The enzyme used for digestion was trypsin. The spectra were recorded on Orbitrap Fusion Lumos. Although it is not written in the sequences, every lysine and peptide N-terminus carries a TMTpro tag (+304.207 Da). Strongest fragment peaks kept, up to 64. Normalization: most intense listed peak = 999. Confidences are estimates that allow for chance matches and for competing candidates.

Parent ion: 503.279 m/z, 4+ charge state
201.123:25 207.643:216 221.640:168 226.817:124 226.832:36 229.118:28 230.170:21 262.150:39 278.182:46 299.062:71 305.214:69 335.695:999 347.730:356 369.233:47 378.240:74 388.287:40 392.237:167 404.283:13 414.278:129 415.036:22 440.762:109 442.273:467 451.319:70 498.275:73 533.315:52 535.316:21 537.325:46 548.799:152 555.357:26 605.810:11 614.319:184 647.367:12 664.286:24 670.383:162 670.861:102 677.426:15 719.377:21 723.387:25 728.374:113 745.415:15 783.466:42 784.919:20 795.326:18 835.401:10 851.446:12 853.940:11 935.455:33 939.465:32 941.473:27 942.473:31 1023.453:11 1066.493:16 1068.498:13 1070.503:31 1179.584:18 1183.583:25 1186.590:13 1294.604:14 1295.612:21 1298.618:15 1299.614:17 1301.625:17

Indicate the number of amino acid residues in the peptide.
Residue count: 12.

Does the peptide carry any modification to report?
Negative.

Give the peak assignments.
- 451.319: y1 +K
- 347.730: y3++ +SR
- 440.762: y5++ +AD
- 498.275: y6++ +D
- 548.799: y7++ +T
- 614.319: y8++ +M
- 670.861: y9++ +L
- 728.374: y10++ +D
- 784.919: y11++ +L
- 442.273: b1 +H
- 221.640: b1++
- 555.357: b2 +L
- 278.182: b2++
- 670.383: b3 +D
- 335.695: b3++
- 783.466: b4 +L
- 392.237: b4++
- 677.426: y3-NH3
- 605.810: y8-NH3++
- 414.278: a1
- 201.123: internal LD-CO
- 229.118: internal LD
- 305.214: whole tag

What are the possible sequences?
1) HLDLMTDADSRK	99%

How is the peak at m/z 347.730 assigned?
Identity of m/z 347.730: y3++ - the last 3 residues (SRK), charge 2+.

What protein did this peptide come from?
Lysine--tRNA ligase (lysS, Q6MKP9), residues 173 to 184.

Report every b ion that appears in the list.
b1, b2, b3 and b4.

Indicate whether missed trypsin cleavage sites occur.
Yes, 1; the enzyme did not cut after R11.